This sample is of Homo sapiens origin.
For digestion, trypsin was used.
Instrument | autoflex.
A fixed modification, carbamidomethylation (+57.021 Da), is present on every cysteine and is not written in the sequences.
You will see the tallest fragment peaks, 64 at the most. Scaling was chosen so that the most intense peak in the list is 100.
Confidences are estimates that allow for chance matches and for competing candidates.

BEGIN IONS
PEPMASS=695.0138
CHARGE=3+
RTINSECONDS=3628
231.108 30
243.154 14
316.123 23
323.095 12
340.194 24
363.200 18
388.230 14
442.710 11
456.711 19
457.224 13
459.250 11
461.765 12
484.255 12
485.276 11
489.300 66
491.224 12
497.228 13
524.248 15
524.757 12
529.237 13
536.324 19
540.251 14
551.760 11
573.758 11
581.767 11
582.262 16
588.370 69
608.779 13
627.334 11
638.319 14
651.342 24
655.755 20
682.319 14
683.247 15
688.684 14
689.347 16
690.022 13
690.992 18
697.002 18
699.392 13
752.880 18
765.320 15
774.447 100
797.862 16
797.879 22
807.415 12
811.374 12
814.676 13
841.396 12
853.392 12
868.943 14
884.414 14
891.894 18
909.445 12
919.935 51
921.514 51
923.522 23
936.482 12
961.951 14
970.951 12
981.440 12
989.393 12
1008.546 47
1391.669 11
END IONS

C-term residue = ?
Lysine [K].

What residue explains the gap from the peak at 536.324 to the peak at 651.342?
Gap of 115.018 observed, consistent with residue mass 115.027 for aspartate (D).

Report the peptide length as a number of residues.
The peptide has 18 residues.

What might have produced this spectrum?
PNKPVDTCYSFWVGATLK, secure, 99%

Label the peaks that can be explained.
{"340.194": "b3", "456.711": "b8^2", "489.300": "y5", "529.237": "b9-H2O^2", "536.324": "b5", "581.767": "b10^2", "588.370": "y6", "651.342": "b6", "689.347": "precursor-NH3^3", "774.447": "y7", "797.879": "b13^2", "853.392": "b15-NH3^2", "921.514": "y8", "936.482": "y16^2", "1008.546": "y9"}